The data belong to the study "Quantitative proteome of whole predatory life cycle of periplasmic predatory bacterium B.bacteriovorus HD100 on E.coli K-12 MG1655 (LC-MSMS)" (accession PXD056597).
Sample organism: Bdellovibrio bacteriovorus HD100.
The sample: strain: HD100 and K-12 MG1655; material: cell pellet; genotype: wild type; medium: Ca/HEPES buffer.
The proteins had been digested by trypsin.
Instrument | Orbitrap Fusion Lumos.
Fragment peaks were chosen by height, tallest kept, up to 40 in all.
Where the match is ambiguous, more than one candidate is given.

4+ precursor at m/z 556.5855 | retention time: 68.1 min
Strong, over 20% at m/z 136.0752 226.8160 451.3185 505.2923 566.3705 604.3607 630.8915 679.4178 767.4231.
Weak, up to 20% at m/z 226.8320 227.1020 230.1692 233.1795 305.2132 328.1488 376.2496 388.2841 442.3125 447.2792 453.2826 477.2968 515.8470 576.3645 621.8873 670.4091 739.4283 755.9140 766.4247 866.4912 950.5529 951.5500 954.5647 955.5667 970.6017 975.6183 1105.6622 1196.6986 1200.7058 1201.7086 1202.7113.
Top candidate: [TMTpro]-AEVYVPETFK[TMTpro]K[TMTpro] 99%
Mods: a TMTpro tag on the N-terminus, a TMTpro tag on K10 and a TMTpro tag on K11
Molecular formula: C86[13C]21H170N16[15N]6O27
Calculated mass: 2222.3132 Da
Precursor mass error: -0.2 ppm
Intensity explained: 78%
Backbone bonds with an ion: 10 of 10
Precursor neutral mass: 2222.313 Da
Peaks accounted for: 604.3607 (b3), 679.4178 (y6^2+), 767.4231 (b4), 505.2923 (b2), 136.0752 (immonium Y), 566.3705 (y4^2+), 451.3185 (y1), 630.8915 (y5^2+), 515.8470 (y3^2+), 442.3125 (y2^2+), 739.4283 (a4), 866.4912 (b5), 376.2496 (b1), 576.3645 (a3), 227.1020 (int(PE)), 305.2132 (tag ion), 453.2826 (y6^3+), 328.1488 (int(PET)), 621.8873 (y5-H2O^2+), 670.4091 (y6-H2O^2+), 477.2968 (a2)